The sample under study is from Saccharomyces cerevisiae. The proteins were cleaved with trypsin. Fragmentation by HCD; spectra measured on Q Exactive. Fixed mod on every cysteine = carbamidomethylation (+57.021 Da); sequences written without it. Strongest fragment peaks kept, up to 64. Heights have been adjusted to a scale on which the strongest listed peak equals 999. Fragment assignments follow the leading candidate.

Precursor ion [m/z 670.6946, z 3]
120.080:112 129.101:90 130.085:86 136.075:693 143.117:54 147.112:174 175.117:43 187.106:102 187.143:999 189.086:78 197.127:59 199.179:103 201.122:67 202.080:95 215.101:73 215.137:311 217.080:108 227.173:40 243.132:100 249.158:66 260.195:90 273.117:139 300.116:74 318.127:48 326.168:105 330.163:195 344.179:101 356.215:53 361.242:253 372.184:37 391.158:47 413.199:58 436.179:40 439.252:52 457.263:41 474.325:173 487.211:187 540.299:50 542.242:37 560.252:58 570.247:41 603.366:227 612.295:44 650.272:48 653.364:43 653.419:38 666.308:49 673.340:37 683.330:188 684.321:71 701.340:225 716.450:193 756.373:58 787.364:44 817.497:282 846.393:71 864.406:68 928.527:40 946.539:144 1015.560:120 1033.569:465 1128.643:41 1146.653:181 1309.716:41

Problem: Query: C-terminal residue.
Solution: Lysine, i.e. K.

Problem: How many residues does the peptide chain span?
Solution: A total of 18 residues.

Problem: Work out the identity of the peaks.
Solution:
- 147.112: y1
- 260.195: y2
- 361.242: y3
- 474.325: y4
- 603.366: y5
- 716.450: y6
- 817.497: y7
- 946.539: y8
- 1033.569: y9
- 1146.653: y10
- 1309.716: y11
- 215.137: b2
- 330.163: b3
- 701.340: b7
- 864.406: b8
- 129.101: y1-18
- 130.085: y1-17
- 928.527: y8-18
- 1015.560: y9-18
- 1128.643: y10-18
- 197.127: b2-18
- 612.295: b6-18
- 683.330: b7-18
- 684.321: b7-17
- 846.393: b8-18
- 187.143: a2
- 187.106: int. VS
- 189.086: int. SE-28
- 201.122: int. IS
- 202.080: int. SN
- 215.101: int. DV
- 217.080: int. SE
- 243.132: int. IE
- 273.117: int. SNA
- 300.116: int. SET-18
- 318.127: int. SET
- 326.168: int. ETI-18
- 344.179: int. ETI
- 356.215: int. IEI
- 372.184: int. VSNA
- 436.179: int. SNAY
- 457.263: int. TIEI
- 136.075: Y immonium

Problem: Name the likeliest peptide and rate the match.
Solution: TIDVSNAYISETIEITIK
Est. probability: 99%

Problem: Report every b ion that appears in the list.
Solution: b2, b3, b7 and b8.

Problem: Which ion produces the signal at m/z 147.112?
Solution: m/z 147.112: y1, the last residue (K), charge 1+.